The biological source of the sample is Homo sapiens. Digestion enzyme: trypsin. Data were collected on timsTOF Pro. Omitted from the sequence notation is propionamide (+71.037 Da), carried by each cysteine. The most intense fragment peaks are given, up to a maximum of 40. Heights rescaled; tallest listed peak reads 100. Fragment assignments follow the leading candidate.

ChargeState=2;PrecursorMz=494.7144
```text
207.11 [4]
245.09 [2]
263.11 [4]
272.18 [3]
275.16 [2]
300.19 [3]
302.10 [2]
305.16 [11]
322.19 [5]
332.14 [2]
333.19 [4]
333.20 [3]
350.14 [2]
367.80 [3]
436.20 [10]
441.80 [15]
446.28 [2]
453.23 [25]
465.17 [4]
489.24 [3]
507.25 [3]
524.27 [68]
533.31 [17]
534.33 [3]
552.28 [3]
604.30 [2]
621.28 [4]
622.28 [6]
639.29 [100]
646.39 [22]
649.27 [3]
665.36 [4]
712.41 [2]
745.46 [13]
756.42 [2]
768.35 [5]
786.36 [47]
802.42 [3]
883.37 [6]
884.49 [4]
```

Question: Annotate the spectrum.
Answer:
  322.19 y2
  453.23 y3
  524.27 y4
  639.29 y5
  786.36 y6
  350.14 b3
  465.17 b4
  305.16 y2-17
  436.20 y3-17
  768.35 y6-18
  263.11 int(FD)

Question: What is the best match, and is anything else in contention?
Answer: DSFDAMFR, firm, 99%

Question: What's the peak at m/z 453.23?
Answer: The signal at m/z 453.23 is annotated y3: the last 3 residues (MFR), charge 1+.